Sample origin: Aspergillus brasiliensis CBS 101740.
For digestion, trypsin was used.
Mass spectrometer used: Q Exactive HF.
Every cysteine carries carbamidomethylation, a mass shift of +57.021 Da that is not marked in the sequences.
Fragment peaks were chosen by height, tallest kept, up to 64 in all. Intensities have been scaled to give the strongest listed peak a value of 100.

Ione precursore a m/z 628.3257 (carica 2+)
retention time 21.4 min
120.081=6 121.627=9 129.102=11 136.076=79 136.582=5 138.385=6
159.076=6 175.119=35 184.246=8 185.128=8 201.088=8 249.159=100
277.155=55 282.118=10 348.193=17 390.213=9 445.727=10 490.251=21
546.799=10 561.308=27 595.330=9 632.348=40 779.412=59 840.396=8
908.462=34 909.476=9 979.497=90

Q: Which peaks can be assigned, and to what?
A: 120.081 imm. F, 136.076 imm. Y, 159.076 int AS, 175.119 y1, 185.128 int LA, 201.088 int AE, 249.159 a2, 277.155 b2, 348.193 b3, 390.213 y7(2+), 445.727 y8-H2O(2+), 490.251 y9(2+), 546.799 y10(2+), 561.308 y5, 632.348 y6, 779.412 y7, 908.462 y8, 979.497 y9

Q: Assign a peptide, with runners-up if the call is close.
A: {"YLAEFASGNKR": "99%"}